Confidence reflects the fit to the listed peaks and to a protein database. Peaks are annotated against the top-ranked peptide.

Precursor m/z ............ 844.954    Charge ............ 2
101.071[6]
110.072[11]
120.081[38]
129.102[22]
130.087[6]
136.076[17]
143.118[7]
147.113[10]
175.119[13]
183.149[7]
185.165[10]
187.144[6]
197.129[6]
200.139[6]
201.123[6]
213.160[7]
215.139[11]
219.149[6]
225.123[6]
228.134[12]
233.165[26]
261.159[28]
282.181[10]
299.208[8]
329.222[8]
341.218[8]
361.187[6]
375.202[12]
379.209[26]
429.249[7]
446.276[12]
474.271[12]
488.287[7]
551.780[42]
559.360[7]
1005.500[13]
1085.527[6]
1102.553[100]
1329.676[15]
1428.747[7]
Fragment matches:
* 175.119 = y1
* 379.209 = y3
* 1005.500 = y9
* 1102.553 = y10
* 551.780 = y10²⁺
* 1329.676 = y13
* 1428.747 = y14
* 261.159 = b2
* 474.271 = b5
* 1085.527 = y10-NH3
* 233.165 = a2
* 446.276 = a5
* 187.144 = int. TL-CO
* 197.129 = int. TL-H2O
* 215.139 = int. TL
* 228.134 = int. GGL
* 361.187 = int. FVGG
* 120.081 = imm(F)
Peptide matches: {"IFVGGLPPTLAEDGFR": "90%"}
Modified residues: none; Calculated monoisotopic mass: 1687.8934 Da; Bonds covered: 7 of 15; Observed mass: 1687.893 Da

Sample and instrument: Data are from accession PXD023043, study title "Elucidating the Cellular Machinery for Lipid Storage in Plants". Sample species: Nicotiana benthamiana. Peptides were generated by digestion with trypsin. The instrument used was Q Exactive.